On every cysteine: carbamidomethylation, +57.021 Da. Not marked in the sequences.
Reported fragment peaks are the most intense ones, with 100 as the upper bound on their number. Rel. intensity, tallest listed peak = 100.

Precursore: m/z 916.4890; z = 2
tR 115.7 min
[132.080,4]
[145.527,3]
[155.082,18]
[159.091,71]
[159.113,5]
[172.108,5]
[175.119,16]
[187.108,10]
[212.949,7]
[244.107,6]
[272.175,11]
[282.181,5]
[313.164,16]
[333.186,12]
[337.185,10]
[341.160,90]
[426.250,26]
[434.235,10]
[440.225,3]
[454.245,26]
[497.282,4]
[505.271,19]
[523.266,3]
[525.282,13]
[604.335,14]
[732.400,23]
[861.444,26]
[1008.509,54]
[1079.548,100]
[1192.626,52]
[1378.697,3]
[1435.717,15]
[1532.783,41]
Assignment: VSIPGWIAFEQVATSAR [99%]
PTMs: none
Chemical formula: C84H130N22O24
Monoisotopic mass: 1830.9628 Da
Mass error: +0.3 ppm
Matched intensity: 87%
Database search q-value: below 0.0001
Fragment ions:
y10 1079.548
internal PGW 341.160
immonium W 159.091
y9 1008.509
y11 1192.626
y14 1532.783
internal IPGW 454.245
y8 861.444
y7 732.400
y5 505.271
internal PG 155.082
y1 175.119
y13 1435.717
y6 604.335
internal PGWIA 525.282
y3 333.186
b2 187.108
y4 434.235
internal GW 244.107
b3-H2O 282.181
a2 159.113
y12 1378.697

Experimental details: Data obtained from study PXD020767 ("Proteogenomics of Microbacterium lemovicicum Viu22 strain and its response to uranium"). Taxon: Microbacterium sp. LEw-1055. The proteins were cleaved with trypsin. The spectra were recorded on Q Exactive HF.